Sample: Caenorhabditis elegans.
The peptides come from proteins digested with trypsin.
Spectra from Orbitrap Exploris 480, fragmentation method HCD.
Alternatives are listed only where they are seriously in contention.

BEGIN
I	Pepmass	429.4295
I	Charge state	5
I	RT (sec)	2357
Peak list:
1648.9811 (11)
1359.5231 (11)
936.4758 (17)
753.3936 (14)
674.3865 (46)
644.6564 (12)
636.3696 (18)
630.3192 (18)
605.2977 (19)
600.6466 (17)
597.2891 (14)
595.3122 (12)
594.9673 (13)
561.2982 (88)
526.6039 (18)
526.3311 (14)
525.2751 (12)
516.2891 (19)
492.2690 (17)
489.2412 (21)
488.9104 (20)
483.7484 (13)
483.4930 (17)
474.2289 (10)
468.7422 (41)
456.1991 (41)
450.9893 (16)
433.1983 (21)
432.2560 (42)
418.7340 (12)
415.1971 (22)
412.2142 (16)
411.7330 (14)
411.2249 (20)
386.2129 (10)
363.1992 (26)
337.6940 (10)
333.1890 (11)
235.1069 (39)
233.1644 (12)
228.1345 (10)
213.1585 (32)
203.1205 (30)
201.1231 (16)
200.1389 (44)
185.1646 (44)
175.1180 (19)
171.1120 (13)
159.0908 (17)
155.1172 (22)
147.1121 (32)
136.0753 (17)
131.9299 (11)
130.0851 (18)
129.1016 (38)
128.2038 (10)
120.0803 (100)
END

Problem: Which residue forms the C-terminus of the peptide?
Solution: Lysine, symbol K.

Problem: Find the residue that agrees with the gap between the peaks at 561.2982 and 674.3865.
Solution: For a gap of 113.0883, the match is leucine or isoleucine (L/I), with residue mass 113.0841.

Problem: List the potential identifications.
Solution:
1. IVMHIKEDQIDFLEERK (prob. 0.99)

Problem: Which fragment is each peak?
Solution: 120.0803 imm. F, 129.1016 y_1-H2O, 130.0851 y_1-NH3, 147.1121 y_1, 185.1646 a_2, 213.1585 b_2, 337.6940 y_5++, 411.2249 y_6++, 432.2560 y_3, 468.7422 y_7++, 561.2982 y_4, 600.6466 y_14+++, 674.3865 y_5, 936.4758 y_7